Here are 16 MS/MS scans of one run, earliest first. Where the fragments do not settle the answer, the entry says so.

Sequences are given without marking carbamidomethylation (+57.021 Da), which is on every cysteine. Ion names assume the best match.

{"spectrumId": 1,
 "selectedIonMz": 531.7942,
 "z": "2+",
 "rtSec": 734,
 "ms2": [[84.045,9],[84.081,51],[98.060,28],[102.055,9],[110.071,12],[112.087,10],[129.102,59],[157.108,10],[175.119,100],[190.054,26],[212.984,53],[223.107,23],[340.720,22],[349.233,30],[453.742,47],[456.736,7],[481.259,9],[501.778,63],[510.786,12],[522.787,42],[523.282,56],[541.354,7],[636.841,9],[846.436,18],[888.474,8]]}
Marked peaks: no assignments
Putative peptide: no reliable match

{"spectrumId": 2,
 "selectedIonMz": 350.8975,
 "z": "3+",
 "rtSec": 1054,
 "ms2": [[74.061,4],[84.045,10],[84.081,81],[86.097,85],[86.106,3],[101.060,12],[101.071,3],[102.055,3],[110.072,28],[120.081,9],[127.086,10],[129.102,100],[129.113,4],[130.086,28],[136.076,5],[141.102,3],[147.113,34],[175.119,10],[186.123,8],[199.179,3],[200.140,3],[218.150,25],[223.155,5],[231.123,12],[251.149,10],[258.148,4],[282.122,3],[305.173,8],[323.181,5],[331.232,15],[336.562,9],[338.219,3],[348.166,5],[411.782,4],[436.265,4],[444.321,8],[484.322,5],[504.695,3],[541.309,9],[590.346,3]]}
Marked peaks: no assignments
Putative peptide: no reliable match

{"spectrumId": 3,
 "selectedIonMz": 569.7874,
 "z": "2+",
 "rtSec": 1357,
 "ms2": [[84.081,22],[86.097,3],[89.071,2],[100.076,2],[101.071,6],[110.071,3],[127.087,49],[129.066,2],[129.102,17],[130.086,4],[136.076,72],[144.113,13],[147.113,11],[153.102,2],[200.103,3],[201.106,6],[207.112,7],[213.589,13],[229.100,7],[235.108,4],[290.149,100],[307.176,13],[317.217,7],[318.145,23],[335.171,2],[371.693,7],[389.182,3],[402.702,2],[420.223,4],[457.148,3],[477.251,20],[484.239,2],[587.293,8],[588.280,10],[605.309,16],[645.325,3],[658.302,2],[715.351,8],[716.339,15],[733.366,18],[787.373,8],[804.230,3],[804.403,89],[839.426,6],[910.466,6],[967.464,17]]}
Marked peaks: no assignments
Putative peptide: no reliable match

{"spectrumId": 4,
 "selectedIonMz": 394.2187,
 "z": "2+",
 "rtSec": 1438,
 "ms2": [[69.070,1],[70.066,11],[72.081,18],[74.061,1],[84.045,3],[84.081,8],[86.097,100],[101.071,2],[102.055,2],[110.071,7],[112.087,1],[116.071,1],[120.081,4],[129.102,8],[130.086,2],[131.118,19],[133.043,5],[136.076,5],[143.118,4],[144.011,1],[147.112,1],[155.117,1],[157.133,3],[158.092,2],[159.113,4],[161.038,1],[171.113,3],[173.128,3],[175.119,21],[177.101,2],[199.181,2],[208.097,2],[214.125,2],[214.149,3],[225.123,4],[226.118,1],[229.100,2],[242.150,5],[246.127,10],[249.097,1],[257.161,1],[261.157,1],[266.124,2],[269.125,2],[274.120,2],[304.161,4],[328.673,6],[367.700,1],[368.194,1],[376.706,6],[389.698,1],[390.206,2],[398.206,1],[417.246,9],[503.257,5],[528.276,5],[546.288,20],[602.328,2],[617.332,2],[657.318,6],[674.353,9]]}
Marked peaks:
175.119 → y1
304.161 → y2
417.246 → y3
546.288 → y4
242.150 → b3
158.092 → y1-NH3
528.276 → y4-H2O
101.071 → a2
84.045 → imm E-H2O
86.097 → imm L/I
102.055 → imm E
112.087 → imm R-NH3
Putative peptide: GALELER
Confidence in the match: very low, 25%
Other possibilities: GALEIER (very low, 25%); LQNDGLK (very low, 5%)

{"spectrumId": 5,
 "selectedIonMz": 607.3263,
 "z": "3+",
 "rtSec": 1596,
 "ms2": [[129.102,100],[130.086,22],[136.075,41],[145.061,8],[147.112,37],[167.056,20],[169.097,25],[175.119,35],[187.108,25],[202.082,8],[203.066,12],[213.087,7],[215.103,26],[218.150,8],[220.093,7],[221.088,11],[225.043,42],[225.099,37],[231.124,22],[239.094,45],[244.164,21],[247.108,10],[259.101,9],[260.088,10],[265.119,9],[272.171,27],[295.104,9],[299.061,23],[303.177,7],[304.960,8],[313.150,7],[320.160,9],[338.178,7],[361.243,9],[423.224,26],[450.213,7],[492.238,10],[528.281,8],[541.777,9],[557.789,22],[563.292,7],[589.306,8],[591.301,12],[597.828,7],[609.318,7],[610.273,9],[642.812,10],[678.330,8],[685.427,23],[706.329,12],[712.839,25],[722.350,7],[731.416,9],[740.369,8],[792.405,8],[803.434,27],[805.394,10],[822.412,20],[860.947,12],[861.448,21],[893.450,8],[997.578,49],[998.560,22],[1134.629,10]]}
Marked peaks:
147.112 → y1
361.243 → y3
685.427 → y6
997.578 → y9
1134.629 → y10
731.416 → y14 2+
803.434 → y16 2+
860.947 → y17 2+
215.103 → b2
129.102 → y1-H2O
130.086 → y1-NH3
805.394 → b9-H2O
187.108 → a2
202.082 → int GSG
260.088 → int DGS
313.150 → int PNT
450.213 → int HPNT
861.448 → y17 2+ 13C
Putative peptide: VDGSGAAKHPNTPQVTLK
Confidence in the match: high, 90%
Other possibilities: n/a
Modifications: none | Bond coverage: 8 of 17 | Protein: Uncharacterized protein (DPMN_118691, A0A9D4JRB3) | Protein's organism: Dreissena polymorpha

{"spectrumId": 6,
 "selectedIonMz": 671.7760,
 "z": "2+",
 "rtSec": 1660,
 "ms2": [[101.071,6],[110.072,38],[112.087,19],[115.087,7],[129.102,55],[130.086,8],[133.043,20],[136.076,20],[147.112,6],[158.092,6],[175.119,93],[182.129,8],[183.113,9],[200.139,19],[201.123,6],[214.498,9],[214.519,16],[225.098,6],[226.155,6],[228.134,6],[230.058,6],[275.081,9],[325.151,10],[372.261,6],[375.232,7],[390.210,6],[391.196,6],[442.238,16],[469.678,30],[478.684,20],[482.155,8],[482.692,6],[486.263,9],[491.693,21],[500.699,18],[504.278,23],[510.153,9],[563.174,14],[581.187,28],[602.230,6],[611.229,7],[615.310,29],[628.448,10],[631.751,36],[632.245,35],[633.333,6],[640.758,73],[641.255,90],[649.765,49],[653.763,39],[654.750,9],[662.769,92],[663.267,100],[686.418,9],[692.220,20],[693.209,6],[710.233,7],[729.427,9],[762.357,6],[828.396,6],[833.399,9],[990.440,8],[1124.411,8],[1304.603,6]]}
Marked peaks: no assignments
Putative peptide: no confident match

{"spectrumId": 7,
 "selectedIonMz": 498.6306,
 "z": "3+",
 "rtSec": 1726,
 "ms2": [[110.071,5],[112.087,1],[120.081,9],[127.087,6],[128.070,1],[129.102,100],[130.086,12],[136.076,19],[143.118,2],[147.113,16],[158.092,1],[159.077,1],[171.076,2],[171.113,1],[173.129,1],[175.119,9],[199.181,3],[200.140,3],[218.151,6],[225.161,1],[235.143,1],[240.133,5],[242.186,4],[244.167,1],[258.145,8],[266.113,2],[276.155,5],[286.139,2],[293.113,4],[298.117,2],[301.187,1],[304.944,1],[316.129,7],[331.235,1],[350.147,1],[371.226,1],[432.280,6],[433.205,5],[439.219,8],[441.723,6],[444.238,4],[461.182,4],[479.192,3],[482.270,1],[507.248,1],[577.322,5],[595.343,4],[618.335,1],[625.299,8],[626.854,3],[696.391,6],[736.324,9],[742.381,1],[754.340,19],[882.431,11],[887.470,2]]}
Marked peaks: no assignments
Putative peptide: not identified

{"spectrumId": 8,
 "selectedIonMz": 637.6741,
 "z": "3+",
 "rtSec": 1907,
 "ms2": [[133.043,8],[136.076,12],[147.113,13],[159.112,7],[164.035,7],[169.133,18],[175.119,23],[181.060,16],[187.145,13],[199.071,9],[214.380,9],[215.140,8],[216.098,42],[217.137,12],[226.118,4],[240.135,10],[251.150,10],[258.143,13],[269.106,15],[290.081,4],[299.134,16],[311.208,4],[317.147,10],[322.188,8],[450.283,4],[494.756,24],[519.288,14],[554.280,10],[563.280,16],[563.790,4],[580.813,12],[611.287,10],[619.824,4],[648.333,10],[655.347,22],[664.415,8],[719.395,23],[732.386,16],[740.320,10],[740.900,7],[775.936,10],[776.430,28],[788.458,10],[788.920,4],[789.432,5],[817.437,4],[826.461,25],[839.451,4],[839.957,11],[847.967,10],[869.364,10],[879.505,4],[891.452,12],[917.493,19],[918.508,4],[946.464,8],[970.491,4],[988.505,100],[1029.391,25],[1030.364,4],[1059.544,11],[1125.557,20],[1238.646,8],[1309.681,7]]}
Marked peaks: no assignments
Putative peptide: none found

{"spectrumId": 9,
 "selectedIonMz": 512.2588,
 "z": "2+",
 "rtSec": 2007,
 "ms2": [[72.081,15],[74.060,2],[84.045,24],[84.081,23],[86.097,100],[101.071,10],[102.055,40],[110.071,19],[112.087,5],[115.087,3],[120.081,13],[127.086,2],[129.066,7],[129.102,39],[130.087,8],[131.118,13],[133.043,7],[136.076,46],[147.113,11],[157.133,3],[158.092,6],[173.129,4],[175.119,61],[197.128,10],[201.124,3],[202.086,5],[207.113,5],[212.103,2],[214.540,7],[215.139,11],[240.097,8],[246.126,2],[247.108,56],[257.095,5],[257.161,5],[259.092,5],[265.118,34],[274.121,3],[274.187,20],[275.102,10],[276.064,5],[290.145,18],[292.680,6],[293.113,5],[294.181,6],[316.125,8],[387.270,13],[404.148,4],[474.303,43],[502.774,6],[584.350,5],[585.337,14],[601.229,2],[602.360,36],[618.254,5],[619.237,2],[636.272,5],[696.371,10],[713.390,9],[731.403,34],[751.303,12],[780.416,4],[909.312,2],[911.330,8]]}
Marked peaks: no assignments
Putative peptide: unknown

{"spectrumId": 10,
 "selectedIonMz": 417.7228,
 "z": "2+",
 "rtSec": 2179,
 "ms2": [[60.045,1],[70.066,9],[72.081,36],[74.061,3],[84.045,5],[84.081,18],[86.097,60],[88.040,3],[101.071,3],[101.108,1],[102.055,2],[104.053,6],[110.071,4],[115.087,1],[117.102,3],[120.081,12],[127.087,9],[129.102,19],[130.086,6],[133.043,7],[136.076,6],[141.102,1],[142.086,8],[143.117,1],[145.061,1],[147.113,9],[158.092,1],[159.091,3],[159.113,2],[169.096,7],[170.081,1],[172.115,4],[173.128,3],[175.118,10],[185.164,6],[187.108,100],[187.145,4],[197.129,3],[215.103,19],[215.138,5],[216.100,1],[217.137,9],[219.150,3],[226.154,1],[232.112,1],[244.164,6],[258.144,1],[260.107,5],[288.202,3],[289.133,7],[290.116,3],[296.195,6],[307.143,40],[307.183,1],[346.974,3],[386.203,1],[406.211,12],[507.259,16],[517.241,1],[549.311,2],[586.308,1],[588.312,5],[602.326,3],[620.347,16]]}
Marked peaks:
147.113 → y1
307.143 → y2
406.211 → y3
507.259 → y4
620.347 → y5
215.103 → b2
129.102 → y1-H2O
130.086 → y1-NH3
289.133 → y2-H2O
290.116 → y2-NH3
88.040 → a1
187.108 → a2
187.145 → int LT-CO
197.129 → int LT-H2O
215.138 → int LT
232.112 → int VC-CO
260.107 → int VC
72.081 → imm V
74.061 → imm T
84.081 → imm K-NH3
86.097 → imm L/I
101.108 → imm K
133.043 → imm C(cam)
Putative peptide: DVLTVCK
Confidence in the match: high, 90%
Other possibilities: n/a
Modifications: only the fixed ones | Bond coverage: 5 of 6 | Protein: ATP synthase subunit gamma (DPMN_016351, A0A9D4N9K0) | Protein's organism: Dreissena polymorpha

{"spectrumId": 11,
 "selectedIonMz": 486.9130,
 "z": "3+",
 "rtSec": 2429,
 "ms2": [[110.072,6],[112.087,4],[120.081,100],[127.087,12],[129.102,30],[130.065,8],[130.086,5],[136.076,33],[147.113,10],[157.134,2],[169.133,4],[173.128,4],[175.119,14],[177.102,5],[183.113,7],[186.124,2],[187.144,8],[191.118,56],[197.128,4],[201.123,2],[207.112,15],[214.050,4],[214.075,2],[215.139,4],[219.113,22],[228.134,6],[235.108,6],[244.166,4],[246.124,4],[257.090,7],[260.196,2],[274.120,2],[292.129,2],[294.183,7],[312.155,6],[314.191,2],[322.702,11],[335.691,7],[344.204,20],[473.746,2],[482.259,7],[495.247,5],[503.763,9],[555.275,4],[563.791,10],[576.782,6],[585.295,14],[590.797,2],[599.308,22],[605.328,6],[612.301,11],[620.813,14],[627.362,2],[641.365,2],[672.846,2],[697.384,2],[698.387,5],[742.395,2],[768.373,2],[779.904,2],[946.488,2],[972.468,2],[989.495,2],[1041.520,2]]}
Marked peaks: no assignments
Putative peptide: no reliable match

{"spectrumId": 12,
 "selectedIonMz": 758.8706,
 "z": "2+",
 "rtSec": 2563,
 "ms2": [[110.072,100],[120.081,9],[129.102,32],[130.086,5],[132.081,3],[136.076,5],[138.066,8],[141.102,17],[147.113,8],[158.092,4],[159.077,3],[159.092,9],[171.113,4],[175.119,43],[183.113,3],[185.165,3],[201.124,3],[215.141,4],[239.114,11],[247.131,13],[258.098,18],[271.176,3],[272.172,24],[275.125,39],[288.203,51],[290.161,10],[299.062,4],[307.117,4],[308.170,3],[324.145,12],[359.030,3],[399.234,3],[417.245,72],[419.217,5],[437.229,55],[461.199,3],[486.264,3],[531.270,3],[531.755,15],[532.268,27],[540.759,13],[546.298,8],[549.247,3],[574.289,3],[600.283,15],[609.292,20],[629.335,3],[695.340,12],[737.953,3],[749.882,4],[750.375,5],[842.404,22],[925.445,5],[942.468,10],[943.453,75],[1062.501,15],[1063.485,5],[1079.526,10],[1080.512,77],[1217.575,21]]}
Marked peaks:
175.119 → y1
288.203 → y2
417.245 → y3
532.268 → y4
695.340 → y5
158.092 → y1-NH3
271.176 → y2-NH3
399.234 → y3-H2O
1079.526 → y9-H2O
1080.512 → y9-NH3
540.759 → y9-NH3 2+
136.076 → imm Y
Putative peptide: KSM[Oxidation]GSTLTYDELR
Confidence in the match: moderate, 75%
Other possibilities: n/a

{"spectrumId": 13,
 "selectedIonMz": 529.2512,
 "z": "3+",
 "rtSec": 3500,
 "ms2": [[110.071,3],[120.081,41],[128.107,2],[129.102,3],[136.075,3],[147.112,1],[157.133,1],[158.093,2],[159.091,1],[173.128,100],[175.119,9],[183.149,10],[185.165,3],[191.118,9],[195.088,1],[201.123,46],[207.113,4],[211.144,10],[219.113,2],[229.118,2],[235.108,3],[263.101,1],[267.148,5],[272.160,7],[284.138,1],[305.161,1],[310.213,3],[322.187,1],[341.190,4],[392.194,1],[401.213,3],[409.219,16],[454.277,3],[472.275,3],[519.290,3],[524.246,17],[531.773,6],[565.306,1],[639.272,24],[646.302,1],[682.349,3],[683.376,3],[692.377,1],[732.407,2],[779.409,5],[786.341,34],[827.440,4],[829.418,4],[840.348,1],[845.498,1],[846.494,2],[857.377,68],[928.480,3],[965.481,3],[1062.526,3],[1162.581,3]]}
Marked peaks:
175.119 → y1
401.213 → y3
692.377 → y5
779.409 → y6
965.481 → y7
1062.526 → y8
531.773 → y8 2+
646.302 → y10 2+
158.093 → y1-NH3
267.148 → a2
120.081 → imm F
136.075 → imm Y
159.091 → imm W
Putative peptide: FFNDPWSYKPER
Confidence in the match: high, 90%
Other possibilities: n/a
Modifications: none | Bond coverage: 7 of 11 | Protein: Cytochrome P450 (DPMN_191085, A0A9D3Y1S4) | Protein's organism: Dreissena polymorpha

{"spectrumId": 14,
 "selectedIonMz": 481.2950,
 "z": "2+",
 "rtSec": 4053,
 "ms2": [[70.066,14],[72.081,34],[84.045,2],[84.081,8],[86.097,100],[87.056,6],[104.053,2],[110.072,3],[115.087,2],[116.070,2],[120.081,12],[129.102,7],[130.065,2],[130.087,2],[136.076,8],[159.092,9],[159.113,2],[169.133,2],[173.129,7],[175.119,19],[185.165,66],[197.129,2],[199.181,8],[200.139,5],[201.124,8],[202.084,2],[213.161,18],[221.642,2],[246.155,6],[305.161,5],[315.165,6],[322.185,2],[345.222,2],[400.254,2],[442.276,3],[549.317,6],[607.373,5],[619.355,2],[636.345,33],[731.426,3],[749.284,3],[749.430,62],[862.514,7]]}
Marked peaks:
175.119 → y1
322.185 → y2
549.317 → y4
636.345 → y5
749.430 → y6
862.514 → y7
213.161 → b2
305.161 → y2-NH3
731.426 → y6-H2O
185.165 → a2
173.129 → int LS-CO
201.124 → int LS
202.084 → int SN
315.165 → int LSN
72.081 → imm V
86.097 → imm L/I
87.056 → imm N
120.081 → imm F
Putative peptide: VILSNIFR
Confidence in the match: high, 95%
Other possibilities: n/a
Modifications: none | Bond coverage: 6 of 7 | Protein: Cytochrome P450 (DPMN_034604, A0A9D4M8Y5) | Protein's organism: Dreissena polymorpha

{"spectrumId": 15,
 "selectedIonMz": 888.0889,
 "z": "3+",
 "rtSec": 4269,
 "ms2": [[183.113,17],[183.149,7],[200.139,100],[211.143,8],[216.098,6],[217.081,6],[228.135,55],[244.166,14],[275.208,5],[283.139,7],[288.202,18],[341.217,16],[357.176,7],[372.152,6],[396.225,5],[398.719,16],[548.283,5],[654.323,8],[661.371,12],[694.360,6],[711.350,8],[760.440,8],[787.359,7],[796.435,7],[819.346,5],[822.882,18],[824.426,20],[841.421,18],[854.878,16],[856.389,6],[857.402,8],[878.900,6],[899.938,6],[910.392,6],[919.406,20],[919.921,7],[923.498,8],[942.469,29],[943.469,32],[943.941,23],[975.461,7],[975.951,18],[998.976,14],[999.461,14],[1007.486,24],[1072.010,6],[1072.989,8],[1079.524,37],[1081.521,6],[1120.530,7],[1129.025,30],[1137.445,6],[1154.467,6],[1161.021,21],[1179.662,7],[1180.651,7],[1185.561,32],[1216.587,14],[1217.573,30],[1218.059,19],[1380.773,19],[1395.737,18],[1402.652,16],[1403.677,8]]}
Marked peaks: no assignments
Putative peptide: no reliable match

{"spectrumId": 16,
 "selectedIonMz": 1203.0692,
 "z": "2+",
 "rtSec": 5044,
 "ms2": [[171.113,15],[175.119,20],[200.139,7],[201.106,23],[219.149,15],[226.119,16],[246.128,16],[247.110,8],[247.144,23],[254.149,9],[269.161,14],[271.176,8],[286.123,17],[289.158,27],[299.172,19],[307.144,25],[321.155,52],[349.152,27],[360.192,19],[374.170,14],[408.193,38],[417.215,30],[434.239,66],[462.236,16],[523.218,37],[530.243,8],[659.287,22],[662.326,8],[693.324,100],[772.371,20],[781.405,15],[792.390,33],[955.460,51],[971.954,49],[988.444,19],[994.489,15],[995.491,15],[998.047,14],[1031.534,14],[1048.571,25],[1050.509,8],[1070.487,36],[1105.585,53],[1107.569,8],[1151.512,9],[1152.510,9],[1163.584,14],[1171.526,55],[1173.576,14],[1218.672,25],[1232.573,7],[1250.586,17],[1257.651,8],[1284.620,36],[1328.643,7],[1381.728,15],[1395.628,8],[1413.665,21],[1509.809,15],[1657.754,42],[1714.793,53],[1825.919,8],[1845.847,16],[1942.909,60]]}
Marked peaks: no assignments
Putative peptide: no peptide assigned

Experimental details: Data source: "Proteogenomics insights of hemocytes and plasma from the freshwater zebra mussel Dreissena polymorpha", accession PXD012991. Taxonomy: Dreissena polymorpha. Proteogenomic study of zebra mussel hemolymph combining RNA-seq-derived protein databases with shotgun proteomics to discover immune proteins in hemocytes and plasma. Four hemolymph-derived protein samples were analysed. The protease used was trypsin. The experiment used Q Exactive as its mass spectrometer.